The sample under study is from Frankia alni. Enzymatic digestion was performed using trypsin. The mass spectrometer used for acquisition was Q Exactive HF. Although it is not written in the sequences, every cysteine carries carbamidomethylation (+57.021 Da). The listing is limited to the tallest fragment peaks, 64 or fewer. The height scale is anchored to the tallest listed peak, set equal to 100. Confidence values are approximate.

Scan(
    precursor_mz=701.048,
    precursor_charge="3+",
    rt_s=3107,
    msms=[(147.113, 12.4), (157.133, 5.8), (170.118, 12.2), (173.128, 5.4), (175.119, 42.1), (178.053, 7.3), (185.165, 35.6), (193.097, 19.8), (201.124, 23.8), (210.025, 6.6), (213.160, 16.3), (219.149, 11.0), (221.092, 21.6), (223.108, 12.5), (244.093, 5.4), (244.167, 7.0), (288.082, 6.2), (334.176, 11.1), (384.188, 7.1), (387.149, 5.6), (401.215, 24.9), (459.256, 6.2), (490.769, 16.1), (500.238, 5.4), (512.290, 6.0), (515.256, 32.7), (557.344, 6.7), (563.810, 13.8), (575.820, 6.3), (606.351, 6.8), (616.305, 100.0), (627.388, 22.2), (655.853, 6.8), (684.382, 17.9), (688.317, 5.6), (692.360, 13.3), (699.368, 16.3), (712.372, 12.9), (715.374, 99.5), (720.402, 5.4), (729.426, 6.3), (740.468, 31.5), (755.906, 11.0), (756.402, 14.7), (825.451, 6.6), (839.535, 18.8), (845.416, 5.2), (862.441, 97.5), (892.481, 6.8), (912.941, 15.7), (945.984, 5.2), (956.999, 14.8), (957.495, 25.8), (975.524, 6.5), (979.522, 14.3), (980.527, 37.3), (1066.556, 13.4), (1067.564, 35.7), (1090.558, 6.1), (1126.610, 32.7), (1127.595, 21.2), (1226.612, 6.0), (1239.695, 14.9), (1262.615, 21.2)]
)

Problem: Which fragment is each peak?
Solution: 175.12 = y1, 401.22 = y3, 515.26 = y4, 616.31 = y5, 715.37 = y6, 862.44 = y7, 975.52 = y8, 1090.56 = y9, 627.39 = b6, 740.47 = b7, 839.54 = b8, 1126.61 = b11, 563.81 = b11^2+, 1239.70 = b12, 384.19 = y3-NH3, 845.42 = y7-NH3, 957.50 = y17-NH3^2+, 244.17 = a3, 173.13 = int VT-CO, 185.17 = int LV-CO, 201.12 = int VT, 213.16 = int LV, 288.08 = int GDD, 387.15 = int VGDD

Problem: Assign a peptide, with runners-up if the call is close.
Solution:
* LGTKVQLVGDDLFVTNPER (confidence 0.99)
Likely interfering peptide: GYISPYFITNPK (2+), giving 147.11 = y1, 221.09 = b2, 334.18 = b3, 459.26 = y4, 979.52 = y8, 1066.56 = y9